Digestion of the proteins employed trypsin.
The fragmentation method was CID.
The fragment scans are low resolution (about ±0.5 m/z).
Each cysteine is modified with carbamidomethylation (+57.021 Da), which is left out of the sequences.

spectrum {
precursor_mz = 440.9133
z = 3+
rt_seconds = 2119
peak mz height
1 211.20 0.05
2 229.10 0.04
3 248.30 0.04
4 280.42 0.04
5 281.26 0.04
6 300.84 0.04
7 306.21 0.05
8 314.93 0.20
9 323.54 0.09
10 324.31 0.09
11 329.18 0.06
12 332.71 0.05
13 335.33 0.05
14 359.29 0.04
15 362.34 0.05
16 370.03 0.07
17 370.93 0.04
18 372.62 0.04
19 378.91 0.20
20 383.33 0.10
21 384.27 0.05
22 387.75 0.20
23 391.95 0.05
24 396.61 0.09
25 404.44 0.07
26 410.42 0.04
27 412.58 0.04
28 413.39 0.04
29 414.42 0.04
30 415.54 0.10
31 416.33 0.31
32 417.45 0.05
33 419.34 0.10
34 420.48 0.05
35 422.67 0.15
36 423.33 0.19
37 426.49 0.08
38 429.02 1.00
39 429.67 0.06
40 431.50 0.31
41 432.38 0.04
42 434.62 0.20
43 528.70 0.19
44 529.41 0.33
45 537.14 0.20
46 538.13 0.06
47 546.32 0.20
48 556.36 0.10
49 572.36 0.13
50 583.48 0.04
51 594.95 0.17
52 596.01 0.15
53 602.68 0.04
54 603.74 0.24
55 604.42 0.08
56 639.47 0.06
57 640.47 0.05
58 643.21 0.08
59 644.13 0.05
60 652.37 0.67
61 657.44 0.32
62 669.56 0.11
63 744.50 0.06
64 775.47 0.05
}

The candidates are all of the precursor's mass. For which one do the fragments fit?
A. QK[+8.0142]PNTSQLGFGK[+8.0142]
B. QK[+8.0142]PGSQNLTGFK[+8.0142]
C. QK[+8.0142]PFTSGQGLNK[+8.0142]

Candidate A, QK[+8.0142]PNTSQLGFGK[+8.0142]. Matched b and y ion counts: 13 for A, 6 for B and 3 for C.

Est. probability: 0.99
Peak identities: y5 = 529.41, y6 = 657.44, y4 = 416.33, b10-H2O(2+) = 546.32, b7-H2O(2+) = 387.75, y10(2+) = 528.70, y8(2+) = 423.33, b7(2+) = 396.61, y7 = 744.50, y4+i = 417.45, b3 = 362.34, y3 = 359.29